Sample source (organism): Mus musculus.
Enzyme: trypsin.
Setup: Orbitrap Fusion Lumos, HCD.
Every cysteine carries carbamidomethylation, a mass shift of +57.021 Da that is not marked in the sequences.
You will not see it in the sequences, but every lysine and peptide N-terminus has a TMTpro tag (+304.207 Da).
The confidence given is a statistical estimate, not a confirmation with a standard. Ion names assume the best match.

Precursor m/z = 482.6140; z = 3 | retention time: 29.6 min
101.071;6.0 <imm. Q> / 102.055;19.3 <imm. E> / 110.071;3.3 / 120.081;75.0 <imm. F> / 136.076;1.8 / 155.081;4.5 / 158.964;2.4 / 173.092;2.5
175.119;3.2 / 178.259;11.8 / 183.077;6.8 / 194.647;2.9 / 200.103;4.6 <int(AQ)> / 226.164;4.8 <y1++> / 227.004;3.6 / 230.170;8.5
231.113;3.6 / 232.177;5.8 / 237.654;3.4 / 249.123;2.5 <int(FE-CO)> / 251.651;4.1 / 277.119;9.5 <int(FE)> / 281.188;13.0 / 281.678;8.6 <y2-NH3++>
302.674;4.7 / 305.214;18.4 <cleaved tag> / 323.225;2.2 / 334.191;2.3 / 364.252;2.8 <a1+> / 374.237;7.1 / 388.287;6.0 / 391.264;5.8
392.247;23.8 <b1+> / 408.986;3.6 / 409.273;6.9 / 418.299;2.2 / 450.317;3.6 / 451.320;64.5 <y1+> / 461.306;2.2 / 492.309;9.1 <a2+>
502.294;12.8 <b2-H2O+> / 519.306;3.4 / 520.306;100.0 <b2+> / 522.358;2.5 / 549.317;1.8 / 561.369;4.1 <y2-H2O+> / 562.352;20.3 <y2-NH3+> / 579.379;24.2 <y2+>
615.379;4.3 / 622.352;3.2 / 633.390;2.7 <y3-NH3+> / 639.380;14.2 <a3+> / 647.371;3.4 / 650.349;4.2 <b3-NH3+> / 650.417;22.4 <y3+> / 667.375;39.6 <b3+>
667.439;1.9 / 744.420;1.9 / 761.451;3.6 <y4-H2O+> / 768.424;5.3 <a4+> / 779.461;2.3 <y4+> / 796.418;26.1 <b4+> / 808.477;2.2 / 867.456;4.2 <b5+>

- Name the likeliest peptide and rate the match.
  SQFEAQK
Certainty: very strong, 99%

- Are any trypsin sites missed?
  Zero.

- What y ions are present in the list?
  y1, y2, y3 and y4.

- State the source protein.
  Isocitrate dehydrogenase [NADP] cytoplasmic (Idh1, O88844), residues 237 to 243.